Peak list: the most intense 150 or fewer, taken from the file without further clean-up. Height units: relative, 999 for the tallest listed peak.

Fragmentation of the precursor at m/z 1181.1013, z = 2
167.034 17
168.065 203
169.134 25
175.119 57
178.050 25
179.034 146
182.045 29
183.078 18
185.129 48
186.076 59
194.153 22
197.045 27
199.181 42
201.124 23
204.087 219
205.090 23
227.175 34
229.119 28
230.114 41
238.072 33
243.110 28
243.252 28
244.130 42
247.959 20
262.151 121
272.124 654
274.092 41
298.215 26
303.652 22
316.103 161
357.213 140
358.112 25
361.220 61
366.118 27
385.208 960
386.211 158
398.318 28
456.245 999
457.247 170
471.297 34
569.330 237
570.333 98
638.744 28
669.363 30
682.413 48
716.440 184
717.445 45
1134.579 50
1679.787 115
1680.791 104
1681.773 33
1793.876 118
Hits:
- [+43.0058]-DIIAILGMDELSESDKQVVSR - 0.90
Explained intensity: 74%; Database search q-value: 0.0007; Protein match: ATP synthase subunit beta (atpD, A0A191W7F8); Residues: 380-400; Taxon: Vibrio anguillarum; Residues the ladder does not order: D1-I2, G7-L11, S12-D15, K16-V18
Marked peaks: 175.119 (y1+); 262.151 (y2+); 361.220 (y3+); 716.440 (y6+); 1134.579 (y10+); 1679.787 (y15+); 272.124 (b2+); 385.208 (b3+); 456.245 (b4+); 569.330 (b5+); 682.413 (b6+); 244.130 (a2+); 357.213 (a3+); 185.129 (int. IA); 199.181 (int. II-CO); 201.124 (int. LS); 227.175 (int. II); 298.215 (int. IIA); 386.211 (b3+ isotope); 457.247 (b4+ isotope); 570.333 (b5+ isotope); 717.445 (y6+ isotope); 1680.791 (y15+ isotope)

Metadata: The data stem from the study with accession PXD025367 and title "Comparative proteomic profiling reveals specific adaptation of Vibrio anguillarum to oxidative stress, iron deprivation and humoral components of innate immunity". Taxon: Vibrio anguillarum. The study examines how the fish pathogen Vibrio anguillarum adapts its proteome to conditions mimicking vibriosis: growth phase, oxidative stress, iron limitation and exposure to salmon serum (complement). Cell pellets and secretomes were profiled by label-free proteomics. The enzyme used for digestion was trypsin. The fragmentation method was HCD, and the measurements were made on Q Exactive.